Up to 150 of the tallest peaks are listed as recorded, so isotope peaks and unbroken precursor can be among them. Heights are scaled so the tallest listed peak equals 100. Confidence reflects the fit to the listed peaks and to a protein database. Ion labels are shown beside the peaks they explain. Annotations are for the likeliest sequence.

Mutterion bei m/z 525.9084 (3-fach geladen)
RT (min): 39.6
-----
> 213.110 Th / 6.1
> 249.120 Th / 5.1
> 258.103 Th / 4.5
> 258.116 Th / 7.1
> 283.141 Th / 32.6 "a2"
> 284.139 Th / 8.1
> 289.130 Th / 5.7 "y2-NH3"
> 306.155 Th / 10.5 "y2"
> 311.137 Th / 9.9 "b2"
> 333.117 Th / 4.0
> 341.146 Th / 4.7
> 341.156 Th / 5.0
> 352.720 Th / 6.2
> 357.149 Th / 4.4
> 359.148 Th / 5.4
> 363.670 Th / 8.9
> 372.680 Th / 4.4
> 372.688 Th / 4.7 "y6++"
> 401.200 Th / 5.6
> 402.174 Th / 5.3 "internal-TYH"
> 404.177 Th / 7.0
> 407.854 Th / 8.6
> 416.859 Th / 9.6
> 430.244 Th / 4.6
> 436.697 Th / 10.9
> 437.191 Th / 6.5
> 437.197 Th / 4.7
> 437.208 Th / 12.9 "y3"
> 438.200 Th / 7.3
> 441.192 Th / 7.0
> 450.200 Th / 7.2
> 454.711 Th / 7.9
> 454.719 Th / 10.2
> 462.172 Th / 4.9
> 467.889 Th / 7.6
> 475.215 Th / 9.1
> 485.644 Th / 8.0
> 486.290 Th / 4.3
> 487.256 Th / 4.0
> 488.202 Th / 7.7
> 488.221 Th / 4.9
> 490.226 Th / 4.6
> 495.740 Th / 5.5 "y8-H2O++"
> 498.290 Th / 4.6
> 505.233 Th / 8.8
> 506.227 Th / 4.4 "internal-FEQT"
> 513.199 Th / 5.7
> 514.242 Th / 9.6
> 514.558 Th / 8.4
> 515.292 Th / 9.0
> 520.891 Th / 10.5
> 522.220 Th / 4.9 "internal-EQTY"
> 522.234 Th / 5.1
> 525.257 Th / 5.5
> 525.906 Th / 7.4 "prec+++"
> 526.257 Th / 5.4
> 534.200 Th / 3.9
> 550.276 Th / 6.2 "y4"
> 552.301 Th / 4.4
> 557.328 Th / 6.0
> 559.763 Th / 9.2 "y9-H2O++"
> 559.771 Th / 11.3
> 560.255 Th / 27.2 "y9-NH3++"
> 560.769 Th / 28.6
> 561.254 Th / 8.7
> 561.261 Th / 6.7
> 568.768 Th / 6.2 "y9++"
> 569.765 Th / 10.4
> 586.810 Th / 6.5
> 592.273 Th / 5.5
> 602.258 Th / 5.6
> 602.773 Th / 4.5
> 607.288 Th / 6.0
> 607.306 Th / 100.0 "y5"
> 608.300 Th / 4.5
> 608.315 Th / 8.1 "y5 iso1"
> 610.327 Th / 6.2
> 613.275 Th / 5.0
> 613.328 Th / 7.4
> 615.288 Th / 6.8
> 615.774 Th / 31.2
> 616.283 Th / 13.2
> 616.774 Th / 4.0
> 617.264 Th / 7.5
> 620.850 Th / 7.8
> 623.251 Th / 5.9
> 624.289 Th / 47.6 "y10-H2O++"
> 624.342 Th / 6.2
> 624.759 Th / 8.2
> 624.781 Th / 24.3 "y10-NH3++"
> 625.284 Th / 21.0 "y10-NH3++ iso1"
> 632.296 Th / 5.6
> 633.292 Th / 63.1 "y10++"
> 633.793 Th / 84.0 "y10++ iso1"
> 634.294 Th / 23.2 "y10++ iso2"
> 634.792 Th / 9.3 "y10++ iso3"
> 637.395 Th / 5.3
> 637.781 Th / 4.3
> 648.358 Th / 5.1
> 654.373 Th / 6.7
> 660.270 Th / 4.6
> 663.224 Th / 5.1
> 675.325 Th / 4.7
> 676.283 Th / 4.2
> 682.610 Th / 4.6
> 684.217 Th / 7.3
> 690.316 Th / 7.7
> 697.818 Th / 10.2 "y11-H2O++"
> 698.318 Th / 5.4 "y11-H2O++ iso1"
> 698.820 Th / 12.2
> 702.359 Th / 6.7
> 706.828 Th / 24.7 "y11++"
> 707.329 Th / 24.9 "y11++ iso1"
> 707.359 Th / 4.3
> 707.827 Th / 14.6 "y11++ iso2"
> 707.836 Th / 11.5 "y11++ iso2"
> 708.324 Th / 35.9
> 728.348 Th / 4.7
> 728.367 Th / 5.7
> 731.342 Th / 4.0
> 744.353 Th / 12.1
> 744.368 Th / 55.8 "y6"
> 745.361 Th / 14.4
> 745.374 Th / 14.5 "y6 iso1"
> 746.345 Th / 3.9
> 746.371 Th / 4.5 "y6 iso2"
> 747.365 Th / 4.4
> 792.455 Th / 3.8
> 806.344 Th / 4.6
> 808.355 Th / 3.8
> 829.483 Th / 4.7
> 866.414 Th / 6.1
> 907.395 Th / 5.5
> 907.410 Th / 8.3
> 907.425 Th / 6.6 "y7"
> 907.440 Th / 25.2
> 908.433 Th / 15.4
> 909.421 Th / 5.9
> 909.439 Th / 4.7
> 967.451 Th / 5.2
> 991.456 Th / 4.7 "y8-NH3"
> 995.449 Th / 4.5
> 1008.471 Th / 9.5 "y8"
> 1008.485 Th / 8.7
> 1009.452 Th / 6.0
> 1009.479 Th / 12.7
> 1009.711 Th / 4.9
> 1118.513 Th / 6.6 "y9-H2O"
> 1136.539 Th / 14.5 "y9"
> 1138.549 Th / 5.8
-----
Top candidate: YFEQTYHGLMMR
ID confidence: 0.99
Also possible: nothing close
Modifications: none
Mass error: +1.5 ppm
Matched intensity: 47%
Bond coverage: 10 of 11
Protein match: Aspartate carbamoyltransferase (pyrB, A0ABY6HQW9)
Taxon: Candidatus Lokiarchaeum
Order taken from the database: M11-R12

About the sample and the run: The sample comes from Candidatus Lokiarchaeum ossiferum. The study asks which proteins interact with the archaeal actin homologue (Lokiactin) in the Asgard archaeon Candidatus Lokiarchaeum ossiferum, as part of work on actin-dependent protrusion dynamics and crawling motility. Formaldehyde-crosslinked enrichment cultures were lysed, and Lokiactin complexes were immunoprecipitated with an anti-Lokiactin antibody, with IgG beads as the negative control, in replicate pull-downs. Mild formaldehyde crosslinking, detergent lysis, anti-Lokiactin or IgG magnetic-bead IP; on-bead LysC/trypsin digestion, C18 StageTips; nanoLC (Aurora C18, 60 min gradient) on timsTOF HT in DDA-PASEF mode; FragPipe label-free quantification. Experimental condition: material: formaldehyde-crosslinked cell lysate; treatment: anti-Lokiactin antibody pull-down; extract: immunoprecipitation, on-bead digest. The protein sample was treated with trypsin for digestion. Instrument of acquisition: timsTOF HT.